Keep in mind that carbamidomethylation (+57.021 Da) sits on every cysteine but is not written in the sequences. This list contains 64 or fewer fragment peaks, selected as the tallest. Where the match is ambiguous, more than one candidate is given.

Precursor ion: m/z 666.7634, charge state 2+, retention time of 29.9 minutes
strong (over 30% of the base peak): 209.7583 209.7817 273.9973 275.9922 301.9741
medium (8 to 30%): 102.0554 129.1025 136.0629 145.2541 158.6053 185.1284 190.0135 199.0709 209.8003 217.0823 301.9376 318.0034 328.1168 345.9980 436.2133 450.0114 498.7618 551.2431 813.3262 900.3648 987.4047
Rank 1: ESESSDFDSSSR, 99%
PTMs: none
Mass error: +0.7 ppm
Intensity explained: 26%
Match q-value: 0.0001
Residues whose order the peaks leave open: E1-S2, D6-F7, S9-R12
Interpreted peaks: y9 (987.4047) | y8 (900.3648) | b2-H2O (199.0709) | y4 (436.2133) | b3-H2O (328.1168) | b2 (217.0823) | y7 (813.3262) | y5 (551.2431) | a1 (102.0554)

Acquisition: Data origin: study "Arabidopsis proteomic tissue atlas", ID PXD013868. organism=Arabidopsis thaliana. The sample: strain: Columbia-0; genotype: wild type. Proteins were digested with trypsin. These are HCD spectra acquired on Q Exactive HF.